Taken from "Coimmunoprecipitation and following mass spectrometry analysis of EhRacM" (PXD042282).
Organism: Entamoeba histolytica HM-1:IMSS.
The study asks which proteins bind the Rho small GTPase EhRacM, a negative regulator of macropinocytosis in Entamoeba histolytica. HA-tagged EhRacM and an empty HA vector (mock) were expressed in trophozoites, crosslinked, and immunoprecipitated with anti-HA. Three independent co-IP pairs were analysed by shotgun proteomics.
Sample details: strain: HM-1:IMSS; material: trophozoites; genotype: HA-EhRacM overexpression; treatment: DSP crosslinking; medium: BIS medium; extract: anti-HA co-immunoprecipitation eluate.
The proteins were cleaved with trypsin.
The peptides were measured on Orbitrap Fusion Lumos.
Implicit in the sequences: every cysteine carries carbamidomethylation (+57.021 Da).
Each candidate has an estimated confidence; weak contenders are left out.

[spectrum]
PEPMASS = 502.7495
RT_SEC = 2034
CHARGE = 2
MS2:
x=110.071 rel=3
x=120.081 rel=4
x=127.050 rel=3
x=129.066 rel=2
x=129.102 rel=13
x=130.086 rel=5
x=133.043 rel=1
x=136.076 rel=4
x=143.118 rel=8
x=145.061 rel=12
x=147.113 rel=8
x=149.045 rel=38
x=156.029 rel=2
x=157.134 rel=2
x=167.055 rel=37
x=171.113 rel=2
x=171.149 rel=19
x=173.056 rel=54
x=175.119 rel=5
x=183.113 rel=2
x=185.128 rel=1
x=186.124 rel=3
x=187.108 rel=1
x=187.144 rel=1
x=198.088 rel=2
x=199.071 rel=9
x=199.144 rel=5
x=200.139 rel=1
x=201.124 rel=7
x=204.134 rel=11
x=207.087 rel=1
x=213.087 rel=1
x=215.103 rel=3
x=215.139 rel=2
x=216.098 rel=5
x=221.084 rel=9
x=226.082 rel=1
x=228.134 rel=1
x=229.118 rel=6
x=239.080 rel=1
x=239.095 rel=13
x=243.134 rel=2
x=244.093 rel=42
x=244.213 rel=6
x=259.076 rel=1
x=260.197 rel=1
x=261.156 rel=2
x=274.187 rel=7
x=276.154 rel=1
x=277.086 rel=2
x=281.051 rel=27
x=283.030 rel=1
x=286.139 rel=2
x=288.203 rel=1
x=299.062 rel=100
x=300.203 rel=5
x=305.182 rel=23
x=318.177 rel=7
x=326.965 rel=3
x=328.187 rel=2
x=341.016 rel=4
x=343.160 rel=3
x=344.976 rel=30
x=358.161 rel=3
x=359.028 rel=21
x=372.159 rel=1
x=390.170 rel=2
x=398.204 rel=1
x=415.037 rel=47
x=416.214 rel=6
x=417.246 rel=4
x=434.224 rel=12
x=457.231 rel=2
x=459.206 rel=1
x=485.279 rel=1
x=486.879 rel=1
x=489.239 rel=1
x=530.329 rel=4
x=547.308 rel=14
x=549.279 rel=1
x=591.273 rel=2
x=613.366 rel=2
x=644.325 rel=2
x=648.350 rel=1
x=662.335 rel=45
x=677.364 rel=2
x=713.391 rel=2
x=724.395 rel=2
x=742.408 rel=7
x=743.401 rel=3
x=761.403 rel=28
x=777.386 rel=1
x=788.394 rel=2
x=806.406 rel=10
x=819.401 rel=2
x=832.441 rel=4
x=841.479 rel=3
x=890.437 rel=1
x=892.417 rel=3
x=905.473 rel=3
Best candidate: DGAVDIETGK 99%
Calculated monoisotopic mass: 1003.4822 Da | Matched intensity: 37% | Bond coverage: 8 of 9 | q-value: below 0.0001 | From protein: Chaperonin 1 60 kDa (EHI_178570, A0A8U0WP12) | Protein positions: 178-187 | Precursor neutral mass: 1003.484 Da | Residues whose order the peaks leave open: D1-G2
Fragment assignments: y1 = 147.113, y2 = 204.134, y3 = 305.182, y4 = 434.224, y5 = 547.308, y6 = 662.335, y7 = 761.403, y8 = 832.441, b2 = 173.056, b3 = 244.093, b4 = 343.160, y1-H2O = 129.102, y1-NH3 = 130.086, y2-H2O = 186.124, y2-NH3 = 187.108, y4-H2O = 416.214, y6-H2O = 644.325, b3-H2O = 226.082, a2 = 145.061, a3 = 216.098, int GAV = 228.134, int AVD = 286.139, int VDI = 328.187, int DIE = 358.161, int VDIE = 457.231, int DIET = 459.206